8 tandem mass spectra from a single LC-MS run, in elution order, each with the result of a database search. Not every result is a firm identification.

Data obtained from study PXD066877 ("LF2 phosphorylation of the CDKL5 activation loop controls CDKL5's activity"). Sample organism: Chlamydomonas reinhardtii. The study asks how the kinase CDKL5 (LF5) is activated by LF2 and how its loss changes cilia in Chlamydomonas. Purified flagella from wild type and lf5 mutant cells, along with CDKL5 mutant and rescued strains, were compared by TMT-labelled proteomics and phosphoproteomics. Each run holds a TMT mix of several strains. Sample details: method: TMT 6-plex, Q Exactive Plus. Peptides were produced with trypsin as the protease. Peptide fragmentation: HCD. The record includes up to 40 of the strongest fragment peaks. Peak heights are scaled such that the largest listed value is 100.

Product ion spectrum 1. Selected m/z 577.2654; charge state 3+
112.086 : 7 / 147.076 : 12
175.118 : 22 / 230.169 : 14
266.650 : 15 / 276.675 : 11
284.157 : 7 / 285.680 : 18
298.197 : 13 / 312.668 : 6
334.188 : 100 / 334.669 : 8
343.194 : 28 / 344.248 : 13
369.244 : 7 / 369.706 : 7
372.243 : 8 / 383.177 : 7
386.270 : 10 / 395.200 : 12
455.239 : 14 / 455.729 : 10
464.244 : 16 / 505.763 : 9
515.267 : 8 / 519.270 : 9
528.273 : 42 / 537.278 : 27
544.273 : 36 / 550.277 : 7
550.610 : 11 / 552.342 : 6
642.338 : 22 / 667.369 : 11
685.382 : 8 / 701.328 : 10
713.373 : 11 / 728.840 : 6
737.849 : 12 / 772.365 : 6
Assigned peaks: y1 at 175.118; y5++ at 266.650; y8++ at 395.200; b2 at 372.243; y5-NH3 at 515.267; y7-NH3 at 701.328; y8-NH3 at 772.365; b6-H3PO4 at 642.338; b7-H3PO4 at 713.373; b15-H3PO4++ at 728.840; a2 at 344.248; precursor-H3PO4+++ at 544.273; imm R-NH3 at 112.086; intact tag at 230.169
Interpretation: [TMT6plex]-AAS[Phospho]GSGAEAGEGGSRR via the M+1 peak
How sure: 0.45
Other candidates: [TMT6plex]-AASGS[Phospho]GAEAGEGGSRR via the M+1 peak (0.40); something unlisted (0.15)
Positional isomers that this scan does not fully resolve.

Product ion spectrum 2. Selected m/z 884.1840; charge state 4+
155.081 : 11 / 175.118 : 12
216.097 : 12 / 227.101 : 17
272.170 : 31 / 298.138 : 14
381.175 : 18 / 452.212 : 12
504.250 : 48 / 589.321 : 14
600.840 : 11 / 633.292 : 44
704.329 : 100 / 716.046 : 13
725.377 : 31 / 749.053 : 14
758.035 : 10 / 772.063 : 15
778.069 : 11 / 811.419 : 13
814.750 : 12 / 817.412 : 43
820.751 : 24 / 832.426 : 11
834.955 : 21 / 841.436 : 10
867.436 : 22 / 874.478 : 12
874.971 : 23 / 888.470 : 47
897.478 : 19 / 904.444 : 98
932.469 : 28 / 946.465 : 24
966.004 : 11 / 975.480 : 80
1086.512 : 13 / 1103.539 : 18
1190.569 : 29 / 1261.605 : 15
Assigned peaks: y1 at 175.118; y5 at 504.250; y6 at 633.292; y7 at 704.329; y8 at 817.412; y9 at 904.444; y10 at 975.480; y11 at 1103.539; y12 at 1190.569; y13 at 1261.605; b7 at 888.470; b9++ at 600.840; b15++ at 946.465; b19+++ at 758.035; y11-NH3 at 1086.512; b15-H3PO4++ at 897.478; internal PG at 155.081; internal SQ at 216.097; internal PE at 227.101; internal PEA at 298.138; internal PGPE at 381.175; internal PGPEA at 452.212
Interpretation: [TMT6plex]-RSSGVGDRRPS[Phospho]QEGLPGPEASQASLAESQGGR via the M+1 peak
How sure: 0.90
Theoretical neutral mass: 3531.7019 Da | Matched intensity: 69% | Bonds covered: 13 of 31 | Residues whose order the peaks leave open: R1-D7, P10-L15, P16-E19, S28-G31

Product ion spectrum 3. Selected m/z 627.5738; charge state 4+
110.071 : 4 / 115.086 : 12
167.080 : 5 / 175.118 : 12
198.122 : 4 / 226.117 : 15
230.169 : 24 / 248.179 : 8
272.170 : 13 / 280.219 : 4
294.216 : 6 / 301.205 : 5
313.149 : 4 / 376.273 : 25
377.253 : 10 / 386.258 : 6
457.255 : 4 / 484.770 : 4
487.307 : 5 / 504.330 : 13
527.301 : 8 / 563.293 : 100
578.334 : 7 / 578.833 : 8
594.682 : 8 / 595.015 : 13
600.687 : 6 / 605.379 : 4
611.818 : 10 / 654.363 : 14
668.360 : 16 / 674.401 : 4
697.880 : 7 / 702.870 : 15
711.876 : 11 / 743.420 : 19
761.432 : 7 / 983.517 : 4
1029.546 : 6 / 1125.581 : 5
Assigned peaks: y1 at 376.273; y2 at 504.330; y3 at 605.379; b8++ at 457.255; b10 at 1125.581; b10++ at 563.293; b11++ at 611.818; b12++ at 668.360; b13++ at 711.876; y2-NH3 at 487.307; y4-H3PO4 at 674.401; y5-H3PO4 at 761.432; b13-H2O++ at 702.870; internal PQ-CO at 198.122; internal PQ at 226.117; internal SPQ at 313.149; intact tag at 230.169
Interpretation: [TMT6plex]-SSARPGAGPDPLSPQSS[Phospho]TQK[TMT6plex] via the M+1 peak
How sure: 0.45
Other candidates: [TMT6plex]-SSARPGAGPDPLSPQS[Phospho]STQK[TMT6plex] via the M+1 peak (0.25); [TMT6plex]-SSARPGAGPDPLS[Phospho]PQSSTQK[TMT6plex] via the M+1 peak (0.25)
Positional isomers that this scan does not fully resolve.

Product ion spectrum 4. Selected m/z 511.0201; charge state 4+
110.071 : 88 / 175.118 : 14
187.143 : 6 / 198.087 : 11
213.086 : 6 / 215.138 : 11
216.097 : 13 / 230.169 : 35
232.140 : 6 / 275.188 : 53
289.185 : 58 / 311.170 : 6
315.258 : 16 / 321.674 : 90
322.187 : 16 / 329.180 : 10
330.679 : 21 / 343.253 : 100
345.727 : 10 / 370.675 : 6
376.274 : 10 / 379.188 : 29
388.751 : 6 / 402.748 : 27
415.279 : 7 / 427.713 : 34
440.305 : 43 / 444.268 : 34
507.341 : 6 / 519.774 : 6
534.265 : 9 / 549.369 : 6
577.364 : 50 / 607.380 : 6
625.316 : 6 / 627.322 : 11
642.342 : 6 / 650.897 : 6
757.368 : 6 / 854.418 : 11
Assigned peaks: y1 at 175.118; y2 at 232.140; b1 at 343.253; b2 at 440.305; b3 at 577.364; b3++ at 289.185; b4++ at 345.727; b5++ at 402.748; y7-H3PO4 at 642.342; y7-H3PO4++ at 321.674; y8-H3PO4 at 757.368; y8-H3PO4++ at 379.188; y9-H3PO4 at 854.418; y9-H3PO4++ at 427.713; y11-H3PO4++ at 519.774; y13-H3PO4++ at 627.322; b6-H2O++ at 444.268; a1 at 315.258; a3 at 549.369; internal TL-CO at 187.143; internal NT-H2O at 198.087; internal PN[Deamidated] at 213.086; internal TL at 215.138; internal NT at 216.097; internal LNT-H2O at 311.170; internal LNT at 329.180; imm H at 110.071; intact tag at 230.169
Interpretation: [TMT6plex]-LPHLNTLAPN[Deamidated]GGARS[Phospho]GR
How sure: 0.70
Other candidates: something unlisted (0.30)

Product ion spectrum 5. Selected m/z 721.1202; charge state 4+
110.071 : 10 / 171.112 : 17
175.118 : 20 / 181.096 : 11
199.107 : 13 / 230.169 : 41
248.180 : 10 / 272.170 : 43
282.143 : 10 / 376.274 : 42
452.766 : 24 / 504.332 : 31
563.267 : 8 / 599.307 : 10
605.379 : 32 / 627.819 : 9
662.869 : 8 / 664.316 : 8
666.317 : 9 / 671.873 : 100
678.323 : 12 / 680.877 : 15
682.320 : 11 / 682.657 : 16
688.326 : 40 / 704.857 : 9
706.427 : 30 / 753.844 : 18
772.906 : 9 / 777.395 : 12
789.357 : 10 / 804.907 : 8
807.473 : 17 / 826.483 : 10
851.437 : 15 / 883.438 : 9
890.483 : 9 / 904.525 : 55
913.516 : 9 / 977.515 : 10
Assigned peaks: y1 at 376.274; y2 at 504.332; y3 at 605.379; y4 at 706.427; y5 at 807.473; y6 at 904.525; y6++ at 452.766; b3 at 563.267; b4 at 664.316; b5 at 777.395; b6 at 890.483; b7 at 977.515; b12++ at 753.844; b13++ at 789.357; b6-CH4SO at 826.483; b7-CH4SO at 913.516; b9-H3PO4++ at 599.307; b10-H3PO4++ at 627.819; b12-H3PO4++ at 704.857; b16-H3PO4++ at 883.438; internal GI at 171.112; internal PT-H2O at 181.096; internal PT at 199.107; imm H at 110.071; intact tag at 230.169
Interpretation: [TMT6plex]-M[Oxidation]GETILSHT[Phospho]GPGAQTGIPTTTQK[TMT6plex] via the M+1 peak
How sure: 0.80
Other candidates: [TMT6plex]-M[Oxidation]GETILS[Phospho]HTGPGAQTGIPTTTQK[TMT6plex] via the M+1 peak (0.20)
Positional isomers that this scan does not fully resolve.

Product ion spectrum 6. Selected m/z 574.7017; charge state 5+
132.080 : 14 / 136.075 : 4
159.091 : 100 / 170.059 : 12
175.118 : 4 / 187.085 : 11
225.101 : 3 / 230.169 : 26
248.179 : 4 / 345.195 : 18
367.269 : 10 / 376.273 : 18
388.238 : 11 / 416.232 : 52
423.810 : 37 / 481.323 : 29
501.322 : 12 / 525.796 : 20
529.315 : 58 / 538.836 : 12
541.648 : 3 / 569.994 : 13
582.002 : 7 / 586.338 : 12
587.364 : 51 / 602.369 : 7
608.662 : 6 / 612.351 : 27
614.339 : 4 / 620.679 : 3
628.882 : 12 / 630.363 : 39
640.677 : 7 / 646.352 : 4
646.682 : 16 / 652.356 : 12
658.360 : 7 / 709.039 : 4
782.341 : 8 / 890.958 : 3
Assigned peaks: y1 at 376.273; y2++ at 367.269; y3++ at 423.810; y4++ at 481.323; y5++ at 538.836; y6++ at 587.364; y11+++ at 608.662; b1 at 345.195; b2 at 416.232; b3 at 529.315; b4 at 630.363; y7-H3PO4++ at 628.882; b4-H2O at 612.351; a2 at 388.238; a3 at 501.322; a4 at 602.369; imm W at 159.091; intact tag at 230.169
Interpretation: [TMT6plex]-DALTWNDERPST[Phospho]PDDIK[TMT6plex]K[TMT6plex] via the M+1 peak
How sure: 0.95
Other candidates: [TMT6plex]-DALTWNDERPS[Phospho]TPDDIK[TMT6plex]K[TMT6plex] via the M+1 peak (0.05)
Positional isomers that this scan does not fully resolve.
Theoretical neutral mass: 2867.4675 Da | Matched intensity: 75% | Bonds covered: 11 of 17 | Residues whose order the peaks leave open: W5-D7, E8-T12

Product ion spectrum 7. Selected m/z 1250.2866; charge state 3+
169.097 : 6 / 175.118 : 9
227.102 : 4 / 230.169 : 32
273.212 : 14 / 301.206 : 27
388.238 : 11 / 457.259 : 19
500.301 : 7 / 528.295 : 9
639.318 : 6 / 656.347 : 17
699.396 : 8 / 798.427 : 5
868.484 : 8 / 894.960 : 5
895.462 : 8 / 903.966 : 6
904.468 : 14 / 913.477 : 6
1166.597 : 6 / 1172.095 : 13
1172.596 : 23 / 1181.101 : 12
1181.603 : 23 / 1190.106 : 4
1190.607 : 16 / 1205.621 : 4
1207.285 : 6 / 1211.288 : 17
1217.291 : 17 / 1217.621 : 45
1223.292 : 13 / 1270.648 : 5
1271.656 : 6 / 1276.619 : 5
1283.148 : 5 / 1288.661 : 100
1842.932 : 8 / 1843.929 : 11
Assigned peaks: y1 at 175.118; y8 at 656.347; y14 at 1288.661; y20 at 1842.932; b1 at 301.206; b2 at 388.238; y8-NH3 at 639.318; y14-H2O at 1270.648; b3-H3PO4 at 457.259; b4-H3PO4 at 528.295; b8-H3PO4 at 798.427; b19-H3PO4++ at 903.966; b25-H3PO4++ at 1181.101; a1 at 273.212; internal PA at 169.097; intact tag at 230.169; b19-H3PO4++ M+1 at 904.468; b25-H3PO4++ M+1 at 1181.603; y14-H2O M+1 at 1271.656; y20 M+1 at 1843.929
Interpretation: [TMT6plex]-ASS[Phospho]AAGAASTVGPGAARPDTAGPLDPLSATYPAAGAGGR via the M+2 peak
How sure: 0.85
Other candidates: something unlisted (0.15)
Theoretical neutral mass: 3745.8264 Da | Matched intensity: 61% | Bonds covered: 6 of 38 | Residues whose order the peaks leave open: S3-D19, T20-D25, P26-Y31, P32-G38

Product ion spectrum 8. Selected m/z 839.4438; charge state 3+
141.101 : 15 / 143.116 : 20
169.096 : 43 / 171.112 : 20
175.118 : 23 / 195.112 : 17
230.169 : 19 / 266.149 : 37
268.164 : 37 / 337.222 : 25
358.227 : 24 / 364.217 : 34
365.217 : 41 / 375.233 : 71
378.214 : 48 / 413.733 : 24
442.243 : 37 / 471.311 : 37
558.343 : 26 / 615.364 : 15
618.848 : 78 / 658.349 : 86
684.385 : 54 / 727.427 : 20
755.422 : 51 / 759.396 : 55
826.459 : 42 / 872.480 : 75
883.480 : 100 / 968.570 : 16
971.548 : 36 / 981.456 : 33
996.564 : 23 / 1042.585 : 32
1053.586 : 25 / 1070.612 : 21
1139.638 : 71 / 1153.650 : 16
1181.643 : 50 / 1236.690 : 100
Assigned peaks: y1 at 175.118; y3 at 375.233; y6 at 658.349; y7 at 759.396; y8 at 872.480; y9 at 971.548; y10 at 1042.585; y11 at 1139.638; y12 at 1236.690; y12++ at 618.848; b2 at 358.227; b3 at 471.311; b4 at 558.343; b5 at 615.364; b9 at 981.456; b6-H3PO4 at 684.385; b7-H3PO4 at 755.422; b8-H3PO4 at 826.459; b9-H3PO4 at 883.480; b10-H3PO4 at 996.564; b11-H3PO4 at 1053.586; b12-H3PO4 at 1181.643; internal PA-CO at 141.101; internal GL-CO at 143.116; internal PA at 169.096; internal GL at 171.112; internal PP at 195.112; internal PPA at 266.149; internal PAV at 268.164; internal PPAV at 365.217; intact tag at 230.169
Interpretation: [TMT6plex]-GALSGS[Phospho]AAGLGQPPAVLTPADLSR via the M+1 peak
How sure: 0.99
Theoretical neutral mass: 2514.3046 Da | Matched intensity: 85% | Bonds covered: 14 of 23 | Residues whose order the peaks leave open: G1-A2, S6-G9, L10-Q12, P19-D21, L22-S23